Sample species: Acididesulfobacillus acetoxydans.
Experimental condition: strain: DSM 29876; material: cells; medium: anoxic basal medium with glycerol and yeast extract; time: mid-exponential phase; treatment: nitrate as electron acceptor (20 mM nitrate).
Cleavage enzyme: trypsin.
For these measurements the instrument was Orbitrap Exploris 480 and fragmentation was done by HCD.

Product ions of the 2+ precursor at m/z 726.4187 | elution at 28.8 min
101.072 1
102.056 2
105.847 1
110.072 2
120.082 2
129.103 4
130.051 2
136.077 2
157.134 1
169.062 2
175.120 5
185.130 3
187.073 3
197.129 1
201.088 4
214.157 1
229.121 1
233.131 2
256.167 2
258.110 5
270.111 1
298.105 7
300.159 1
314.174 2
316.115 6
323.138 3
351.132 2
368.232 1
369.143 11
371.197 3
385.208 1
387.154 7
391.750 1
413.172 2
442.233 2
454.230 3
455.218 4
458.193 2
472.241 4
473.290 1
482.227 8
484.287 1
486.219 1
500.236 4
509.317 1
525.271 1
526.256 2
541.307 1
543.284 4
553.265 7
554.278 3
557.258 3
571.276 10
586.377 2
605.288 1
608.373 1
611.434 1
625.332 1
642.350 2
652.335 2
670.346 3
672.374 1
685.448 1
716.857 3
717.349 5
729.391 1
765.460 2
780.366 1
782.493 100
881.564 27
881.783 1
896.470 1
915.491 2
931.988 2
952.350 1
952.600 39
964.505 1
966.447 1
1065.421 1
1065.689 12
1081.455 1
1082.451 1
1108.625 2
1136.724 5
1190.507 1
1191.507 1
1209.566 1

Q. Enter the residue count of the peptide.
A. A total of 14 residues.

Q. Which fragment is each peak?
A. 101.072 = immonium Q; 102.056 = a(1); 157.134 = internal AL-CO; 169.062 = b(2)-H2O; 175.120 = y(1); 185.130 = internal AL; 187.073 = b(2); 197.129 = internal VP; 201.088 = internal EA; 256.167 = internal ALA; 258.110 = internal GEA; 298.105 = b(3)-H2O; 314.174 = internal EAL; 316.115 = b(3); 369.143 = b(4)-H2O; 371.197 = internal GEAL; 385.208 = internal EALA; 387.154 = b(4); 391.750 = y(7)^2; 472.241 = a(5); 473.290 = y(4); 482.227 = b(5)-H2O; 500.236 = b(5); 543.284 = a(6); 553.265 = b(6)-H2O; 571.276 = b(6); 586.377 = y(5); 642.350 = a(7); 652.335 = b(7)-H2O; 670.346 = b(7); 765.460 = y(7)-NH3; 782.493 = y(7); 881.564 = y(8); 952.600 = y(9); 1065.689 = y(10); 1136.724 = y(11)

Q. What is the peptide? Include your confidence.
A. EGEALAVPVIQAVR, 99%

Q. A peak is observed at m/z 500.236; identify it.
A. You are looking at b(5) at m/z 500.236, which corresponds to the first 5 residues (EGEAL), charge 1+.

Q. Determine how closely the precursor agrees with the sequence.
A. Theoretical m/z 726.4145; mass error +5.8 ppm.